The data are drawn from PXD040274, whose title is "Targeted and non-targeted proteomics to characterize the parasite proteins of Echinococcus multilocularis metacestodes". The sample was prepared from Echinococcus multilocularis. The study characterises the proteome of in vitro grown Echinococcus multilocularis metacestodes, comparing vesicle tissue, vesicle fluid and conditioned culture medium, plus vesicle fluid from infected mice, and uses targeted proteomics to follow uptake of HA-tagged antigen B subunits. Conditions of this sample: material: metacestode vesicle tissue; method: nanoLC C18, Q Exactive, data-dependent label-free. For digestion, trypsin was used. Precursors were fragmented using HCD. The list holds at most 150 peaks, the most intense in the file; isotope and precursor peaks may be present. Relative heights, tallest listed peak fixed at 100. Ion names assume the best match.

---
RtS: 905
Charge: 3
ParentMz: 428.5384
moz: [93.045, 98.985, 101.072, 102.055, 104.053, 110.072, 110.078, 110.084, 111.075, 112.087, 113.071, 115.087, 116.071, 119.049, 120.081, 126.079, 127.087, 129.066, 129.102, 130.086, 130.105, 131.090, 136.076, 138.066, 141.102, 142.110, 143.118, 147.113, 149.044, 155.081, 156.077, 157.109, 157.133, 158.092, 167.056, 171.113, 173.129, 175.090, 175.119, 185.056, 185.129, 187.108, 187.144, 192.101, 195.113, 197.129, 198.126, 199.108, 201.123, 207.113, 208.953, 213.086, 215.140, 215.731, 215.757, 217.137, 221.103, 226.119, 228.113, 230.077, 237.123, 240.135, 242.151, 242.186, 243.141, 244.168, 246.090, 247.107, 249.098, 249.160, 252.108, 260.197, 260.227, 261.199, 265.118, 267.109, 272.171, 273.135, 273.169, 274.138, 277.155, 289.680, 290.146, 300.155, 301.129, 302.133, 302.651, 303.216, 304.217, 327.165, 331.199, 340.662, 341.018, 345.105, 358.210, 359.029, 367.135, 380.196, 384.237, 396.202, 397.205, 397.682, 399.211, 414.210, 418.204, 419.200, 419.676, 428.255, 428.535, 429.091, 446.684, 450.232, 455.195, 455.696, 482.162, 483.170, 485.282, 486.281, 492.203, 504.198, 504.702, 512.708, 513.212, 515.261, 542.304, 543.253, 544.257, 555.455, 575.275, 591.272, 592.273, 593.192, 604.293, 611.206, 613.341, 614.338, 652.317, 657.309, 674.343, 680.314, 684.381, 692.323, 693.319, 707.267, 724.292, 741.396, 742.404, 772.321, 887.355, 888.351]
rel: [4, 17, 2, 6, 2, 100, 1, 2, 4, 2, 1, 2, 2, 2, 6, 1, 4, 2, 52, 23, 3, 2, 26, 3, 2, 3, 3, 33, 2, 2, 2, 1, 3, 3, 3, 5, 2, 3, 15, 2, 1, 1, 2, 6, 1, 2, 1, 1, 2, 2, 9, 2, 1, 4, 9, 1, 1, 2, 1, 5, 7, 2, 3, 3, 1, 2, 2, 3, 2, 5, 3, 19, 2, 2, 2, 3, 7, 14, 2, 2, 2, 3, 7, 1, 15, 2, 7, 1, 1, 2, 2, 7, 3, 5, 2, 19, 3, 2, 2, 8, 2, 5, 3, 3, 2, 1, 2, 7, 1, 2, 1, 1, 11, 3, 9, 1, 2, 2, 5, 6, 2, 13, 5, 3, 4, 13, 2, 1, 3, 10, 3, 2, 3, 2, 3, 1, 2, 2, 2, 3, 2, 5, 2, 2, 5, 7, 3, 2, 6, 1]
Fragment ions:
- 147.113: y(1)
- 260.197: y(2)
- 604.293: y(5)
- 302.651: y(5)++
- 301.129: b(2)
- 414.210: b(3)
- 543.253: b(4)
- 680.314: b(5)
- 340.662: b(5)++
- 397.682: b(6)++
- 455.195: b(7)++
- 512.708: b(8)++
- 129.102: y(1)-H2O
- 130.086: y(1)-NH3
- 242.186: y(2)-H2O
- 396.202: b(3)-H2O
- 446.684: b(7)-NH3++
- 504.198: b(8)-NH3++
- 273.135: a(2)
- 515.261: a(4)
- 652.317: a(5)
- 428.535: precursor+++
- 230.077: ND internal
- 249.098: EH-H2O internal
- 249.160: YL-CO internal
- 252.108: HN internal
- 267.109: EH internal
- 277.155: YL internal
- 345.105: NDD internal
- 367.135: HND internal
- 482.162: HNDD internal
- 102.055: imm(E)
- 110.072: imm(H)
- 136.076: imm(Y)
- 111.075: imm(H) iso1
- 130.105: y(1)-H2O iso1
- 131.090: y(1)-NH3 iso1
- 261.199: y(2) iso1
- 274.138: a(2) iso1
- 302.133: b(2) iso1
- 397.205: b(3)-H2O iso1
- 455.696: b(7)++ iso1
- 483.170: HNDD internal iso1
- 504.702: b(8)-NH3++ iso1
- 513.212: b(8)++ iso1
- 544.257: b(4) iso1
First choice: HYLEHNDDIK (near certain)
Modifications: none; Molecular formula: C56H82N16O19; Intensity explained: 58%; Bonds covered: 8 of 9; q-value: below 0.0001; Order not fixed by the main ion series: H1-Y2